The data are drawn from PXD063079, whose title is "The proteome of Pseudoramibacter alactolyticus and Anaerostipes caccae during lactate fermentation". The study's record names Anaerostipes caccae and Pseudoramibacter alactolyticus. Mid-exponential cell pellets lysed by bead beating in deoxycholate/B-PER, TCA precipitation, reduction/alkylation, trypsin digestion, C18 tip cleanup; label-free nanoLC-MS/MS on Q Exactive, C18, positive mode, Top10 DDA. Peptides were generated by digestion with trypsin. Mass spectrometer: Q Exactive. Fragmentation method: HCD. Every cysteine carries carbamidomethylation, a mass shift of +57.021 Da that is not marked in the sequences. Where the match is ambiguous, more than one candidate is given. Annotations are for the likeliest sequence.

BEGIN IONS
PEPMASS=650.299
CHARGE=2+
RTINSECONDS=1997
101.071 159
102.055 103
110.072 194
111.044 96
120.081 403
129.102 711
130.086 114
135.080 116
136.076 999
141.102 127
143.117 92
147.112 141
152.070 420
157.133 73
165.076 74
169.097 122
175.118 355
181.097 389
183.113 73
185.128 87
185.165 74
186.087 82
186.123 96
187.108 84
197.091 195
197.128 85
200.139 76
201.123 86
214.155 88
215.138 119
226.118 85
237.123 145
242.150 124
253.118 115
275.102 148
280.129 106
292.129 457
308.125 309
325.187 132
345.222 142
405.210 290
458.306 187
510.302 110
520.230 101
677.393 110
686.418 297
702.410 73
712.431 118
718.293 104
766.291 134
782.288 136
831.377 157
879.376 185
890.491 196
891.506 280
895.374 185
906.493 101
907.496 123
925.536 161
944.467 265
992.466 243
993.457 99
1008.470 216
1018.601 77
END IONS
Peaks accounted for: y1 +R 175.12; y4 +DTE 520.23; y6 +DM(+15.99) 782.29; y8 +LL 1008.47; b2 +YQ 292.13; b3 +L 405.21; b7 895.37; y6-CH4SO 718.29; y7-CH4SO 831.38; y8-CH4SO 944.47; b2-NH3 275.10; immonium Q 101.07; immonium E 102.06; immonium Y 136.08
First choice: YQLLDM(+15.99)DTER [secure, 99%]
Theoretical neutral mass: 1298.5813 Da | Backbone bonds with an ion: 6 of 9 | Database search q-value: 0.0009 | Residues the ladder does not order: Y1-Q2, D5-M6, T8-E9